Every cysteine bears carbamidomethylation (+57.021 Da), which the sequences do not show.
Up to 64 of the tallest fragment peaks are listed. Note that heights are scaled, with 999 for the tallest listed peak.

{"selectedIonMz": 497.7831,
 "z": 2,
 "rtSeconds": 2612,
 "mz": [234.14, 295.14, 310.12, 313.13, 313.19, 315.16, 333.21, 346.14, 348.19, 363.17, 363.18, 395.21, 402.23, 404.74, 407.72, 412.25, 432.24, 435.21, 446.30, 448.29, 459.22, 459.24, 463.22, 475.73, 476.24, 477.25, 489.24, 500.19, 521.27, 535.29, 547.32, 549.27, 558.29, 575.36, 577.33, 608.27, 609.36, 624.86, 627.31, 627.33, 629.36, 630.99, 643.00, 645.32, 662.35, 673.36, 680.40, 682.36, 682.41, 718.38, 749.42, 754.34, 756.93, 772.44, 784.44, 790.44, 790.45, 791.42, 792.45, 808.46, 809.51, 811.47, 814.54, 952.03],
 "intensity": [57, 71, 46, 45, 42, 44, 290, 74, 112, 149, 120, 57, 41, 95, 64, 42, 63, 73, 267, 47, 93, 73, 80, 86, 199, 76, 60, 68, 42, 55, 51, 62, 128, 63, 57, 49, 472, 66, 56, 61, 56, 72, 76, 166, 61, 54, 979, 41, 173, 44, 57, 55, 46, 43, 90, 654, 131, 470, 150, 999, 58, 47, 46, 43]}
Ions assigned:
333.21  y3
446.30  y4
609.36  y5
680.40  y6
808.46  y7
315.16  b3
549.27  b5
662.35  b6
790.45  y7-H2O
791.42  y7-NH3
645.32  b6-NH3
521.27  a5
348.19  int AYL
363.17  int QAY
Best match: SVQAYLVSK
Assignment confidence: almost certain, 99%
PTMs: none; Intensity explained: 51%; Bond coverage: 5 of 8; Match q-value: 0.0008; Specificity: one end was not made by the enzyme; Order taken from the database: S1-V2, V7-K9

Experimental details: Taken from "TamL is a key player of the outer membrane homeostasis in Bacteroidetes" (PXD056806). The specimen is from Flavobacterium johnsoniae. The protein sample was treated with trypsin for digestion. The data come from timsTOF Pro.